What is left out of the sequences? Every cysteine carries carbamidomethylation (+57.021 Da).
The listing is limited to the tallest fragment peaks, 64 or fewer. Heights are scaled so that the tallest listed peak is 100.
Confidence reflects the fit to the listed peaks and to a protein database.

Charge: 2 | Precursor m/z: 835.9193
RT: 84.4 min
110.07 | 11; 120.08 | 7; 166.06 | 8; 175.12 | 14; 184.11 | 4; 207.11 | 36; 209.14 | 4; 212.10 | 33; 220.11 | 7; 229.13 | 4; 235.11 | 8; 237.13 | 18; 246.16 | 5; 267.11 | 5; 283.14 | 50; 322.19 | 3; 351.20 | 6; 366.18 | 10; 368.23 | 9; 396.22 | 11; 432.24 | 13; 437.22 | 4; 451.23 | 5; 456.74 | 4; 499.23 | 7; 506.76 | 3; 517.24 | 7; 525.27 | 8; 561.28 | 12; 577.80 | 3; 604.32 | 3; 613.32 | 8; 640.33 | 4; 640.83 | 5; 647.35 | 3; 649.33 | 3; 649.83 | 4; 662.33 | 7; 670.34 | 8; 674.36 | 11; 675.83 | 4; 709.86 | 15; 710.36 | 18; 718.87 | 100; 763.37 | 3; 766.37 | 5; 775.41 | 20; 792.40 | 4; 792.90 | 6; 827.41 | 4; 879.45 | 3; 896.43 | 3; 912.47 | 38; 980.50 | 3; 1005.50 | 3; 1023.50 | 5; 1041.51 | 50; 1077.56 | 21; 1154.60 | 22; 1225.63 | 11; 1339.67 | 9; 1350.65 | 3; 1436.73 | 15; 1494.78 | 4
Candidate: SFPNAIEHTIEWAR (0.99)
Mods: none
Molecular formula: C76H111N21O22
Calculated mass: 1669.8213 Da
Error: +1.7 ppm
Bonds covered: 13 of 13
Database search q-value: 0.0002
Protein match: Ubiquitin-activating enzyme E1 1 (A0A0F7SY68)
Protein positions: 628-641
Organism: Phaffia rhodozyma
Peaks accounted for:
110.07	H immonium
120.08	F immonium
175.12	y1
184.11	int PN-CO
207.11	a2
212.10	int PN
229.13	y2-NH3
235.11	b2
246.16	y2
267.11	int EH
283.14	int PNA
396.22	int PNAI
432.24	y3
451.23	int AIEH
456.74	y7++
499.23	b5-H2O
517.24	b5
525.27	int PNAIE
561.28	y4
577.80	y9++
604.32	y10-H2O++
613.32	y10++
662.33	int PNAIEH
670.34	y11++
674.36	y5
709.86	y12-H2O++
710.36	y12-NH3++
718.87	y12++
775.41	y6
792.40	y13++
792.90	y13++ M+1
827.41	precursor-NH3++
896.43	b8
912.47	y7
1023.50	y8-H2O
1041.51	y8
1154.60	y9
1225.63	y10
1339.67	y11
1436.73	y12

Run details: Species: Phaffia rhodozyma. Sample conditions: strain: CBS 6938; genotype: wild type; material: cells; time: 12 h culture; extract: K-ε-GG ubiquitin remnant peptide enrichment. Protein digestion was performed with trypsin. The measurements used Q Exactive HF-X as the mass spectrometer and HCD for fragmentation.